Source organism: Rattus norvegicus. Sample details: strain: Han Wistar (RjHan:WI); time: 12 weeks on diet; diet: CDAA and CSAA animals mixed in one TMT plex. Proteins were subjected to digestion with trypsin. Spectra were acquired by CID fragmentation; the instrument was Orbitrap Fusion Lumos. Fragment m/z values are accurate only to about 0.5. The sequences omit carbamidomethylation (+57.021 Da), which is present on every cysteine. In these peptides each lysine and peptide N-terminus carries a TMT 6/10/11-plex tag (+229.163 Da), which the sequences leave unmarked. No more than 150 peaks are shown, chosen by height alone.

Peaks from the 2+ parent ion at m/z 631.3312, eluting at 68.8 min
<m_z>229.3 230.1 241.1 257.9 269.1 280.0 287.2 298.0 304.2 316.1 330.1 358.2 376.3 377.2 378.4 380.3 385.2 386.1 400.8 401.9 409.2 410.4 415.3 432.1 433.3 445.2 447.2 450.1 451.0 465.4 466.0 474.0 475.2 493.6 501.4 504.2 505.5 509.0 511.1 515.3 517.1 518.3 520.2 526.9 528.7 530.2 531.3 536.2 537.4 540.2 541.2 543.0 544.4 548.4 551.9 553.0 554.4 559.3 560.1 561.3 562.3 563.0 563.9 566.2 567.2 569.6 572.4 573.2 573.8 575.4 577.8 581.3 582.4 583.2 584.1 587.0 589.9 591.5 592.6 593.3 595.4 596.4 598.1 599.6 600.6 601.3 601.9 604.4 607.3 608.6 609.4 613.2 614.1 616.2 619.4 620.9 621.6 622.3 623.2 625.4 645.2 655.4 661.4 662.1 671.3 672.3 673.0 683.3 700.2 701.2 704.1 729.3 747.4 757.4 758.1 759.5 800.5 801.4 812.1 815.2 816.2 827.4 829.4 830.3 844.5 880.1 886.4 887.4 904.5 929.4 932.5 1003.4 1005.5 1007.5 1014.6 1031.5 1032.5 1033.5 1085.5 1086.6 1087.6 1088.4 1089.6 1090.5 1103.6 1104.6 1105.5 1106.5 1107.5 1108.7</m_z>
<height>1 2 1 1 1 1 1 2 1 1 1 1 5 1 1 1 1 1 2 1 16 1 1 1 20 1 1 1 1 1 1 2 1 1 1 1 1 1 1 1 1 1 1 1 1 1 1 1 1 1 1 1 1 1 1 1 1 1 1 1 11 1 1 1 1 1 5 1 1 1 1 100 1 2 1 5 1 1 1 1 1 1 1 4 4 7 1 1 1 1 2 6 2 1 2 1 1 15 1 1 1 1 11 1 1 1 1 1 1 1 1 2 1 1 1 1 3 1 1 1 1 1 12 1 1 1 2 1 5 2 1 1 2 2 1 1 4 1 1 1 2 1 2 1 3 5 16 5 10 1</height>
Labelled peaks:
433.3 → y3
562.3 → y4
661.4 → y5
601.3 → b4
829.4 → b6
1087.6 → b8
622.3 → parent-H2O(2+)
830.3 → b6 M+1
1088.4 → b8 M+1
What it could be:
1. TAQAVEEER, 0.70